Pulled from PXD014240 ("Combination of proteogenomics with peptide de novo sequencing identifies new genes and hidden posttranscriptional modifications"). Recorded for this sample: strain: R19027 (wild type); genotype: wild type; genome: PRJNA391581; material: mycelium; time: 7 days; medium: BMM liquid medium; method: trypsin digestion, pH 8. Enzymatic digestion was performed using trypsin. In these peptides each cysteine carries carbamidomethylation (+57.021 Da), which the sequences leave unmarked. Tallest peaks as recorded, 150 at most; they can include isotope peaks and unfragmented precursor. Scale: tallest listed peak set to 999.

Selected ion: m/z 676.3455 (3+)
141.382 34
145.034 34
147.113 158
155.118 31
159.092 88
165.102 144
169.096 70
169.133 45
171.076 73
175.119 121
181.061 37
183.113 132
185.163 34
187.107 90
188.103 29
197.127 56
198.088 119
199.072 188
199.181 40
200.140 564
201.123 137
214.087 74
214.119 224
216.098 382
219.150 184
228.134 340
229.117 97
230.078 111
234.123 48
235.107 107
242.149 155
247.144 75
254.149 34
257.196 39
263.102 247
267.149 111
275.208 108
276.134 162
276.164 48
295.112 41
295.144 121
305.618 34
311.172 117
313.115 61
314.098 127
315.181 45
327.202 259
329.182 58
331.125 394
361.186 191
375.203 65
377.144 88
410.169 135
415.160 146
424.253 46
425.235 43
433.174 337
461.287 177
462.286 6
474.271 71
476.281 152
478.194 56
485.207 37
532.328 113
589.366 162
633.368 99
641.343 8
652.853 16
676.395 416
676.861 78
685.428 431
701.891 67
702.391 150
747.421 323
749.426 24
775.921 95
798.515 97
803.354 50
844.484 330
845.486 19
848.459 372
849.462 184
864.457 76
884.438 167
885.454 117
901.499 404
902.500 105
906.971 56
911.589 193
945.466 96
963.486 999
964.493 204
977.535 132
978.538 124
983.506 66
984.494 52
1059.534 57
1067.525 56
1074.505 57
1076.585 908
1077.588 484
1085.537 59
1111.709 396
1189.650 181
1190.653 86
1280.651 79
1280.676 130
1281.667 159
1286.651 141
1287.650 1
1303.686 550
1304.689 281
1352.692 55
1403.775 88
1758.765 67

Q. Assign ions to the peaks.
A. [(147.11, "y1+"), (275.21, "y2+"), (461.29, "y3+"), (532.33, "y4+"), (633.37, "y5+"), (747.42, "y6+"), (848.46, "y7+"), (963.49, "y8+"), (1076.59, "y9+"), (1189.65, "y10+"), (1303.69, "y11+"), (701.89, "y12++"), (216.10, "b2+"), (331.13, "b3+"), (478.19, "b4+"), (257.20, "y2-H2O+"), (945.47, "y8-H2O+"), (1059.53, "y9-NH3+"), (1286.65, "y11-NH3+"), (198.09, "b2-H2O+"), (199.07, "b2-NH3+"), (313.12, "b3-H2O+"), (314.10, "b3-NH3+"), (188.10, "a2+"), (327.20, "int(VNL)"), (361.19, "int(FVN)"), (377.14, "int(NDF)"), (410.17, "int(DFF)"), (474.27, "int(FVNL)"), (159.09, "imm W"), (462.29, "y3+ M+1"), (849.46, "y7+ M+1"), (964.49, "y8+ M+1"), (1077.59, "y9+ M+1"), (1190.65, "y10+ M+1"), (1287.65, "y11-NH3+ M+1"), (1304.69, "y11+ M+1")]

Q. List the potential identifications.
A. TNDFFVNLLDTNTAWKK, 0.99

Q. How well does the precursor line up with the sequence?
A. We calculate m/z 676.3459, so the error is -0.7 ppm.

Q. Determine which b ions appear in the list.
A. b2, b3 and b4.

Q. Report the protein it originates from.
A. Catalase-peroxidase (katG, A0A8S8ZXI8), residues 618 to 634.

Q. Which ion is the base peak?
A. m/z 963.486 is assigned as y8+, that is, the last 8 residues (DTNTAWKK), charge 1+.